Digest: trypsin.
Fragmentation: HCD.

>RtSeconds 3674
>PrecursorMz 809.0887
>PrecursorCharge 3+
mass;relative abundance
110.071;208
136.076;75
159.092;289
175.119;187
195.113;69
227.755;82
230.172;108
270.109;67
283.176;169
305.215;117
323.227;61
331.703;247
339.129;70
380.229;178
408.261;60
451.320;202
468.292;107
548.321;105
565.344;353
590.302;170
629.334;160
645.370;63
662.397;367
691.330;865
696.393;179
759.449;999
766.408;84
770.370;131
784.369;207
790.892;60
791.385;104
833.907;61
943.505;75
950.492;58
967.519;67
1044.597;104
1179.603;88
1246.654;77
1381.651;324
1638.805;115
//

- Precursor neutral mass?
  Using (m/z − 1.00728) × 3, the mass is 2424.244 Da.

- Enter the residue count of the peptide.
  Its length is 18 residues.

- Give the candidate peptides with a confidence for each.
  (tmtpro)-DRDLYPDSDWVPPPPPVR
How sure: very high, 99%

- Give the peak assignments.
  136.076 -> imm Y, 159.092 -> imm W, 175.119 -> y1, 195.113 -> int. PP, 283.176 -> y5++, 305.215 -> cleaved tag, 331.703 -> y6++, 380.229 -> y7++, 468.292 -> y4, 548.321 -> y5-NH3, 565.344 -> y5, 590.302 -> b7++, 645.370 -> y6-NH3, 662.397 -> y6, 691.330 -> b9++, 759.449 -> y7, 784.369 -> b10++, 833.907 -> b11++, 950.492 -> b5-NH3, 967.519 -> b5, 1044.597 -> y9, 1179.603 -> b7, 1246.654 -> y11, 1381.651 -> b9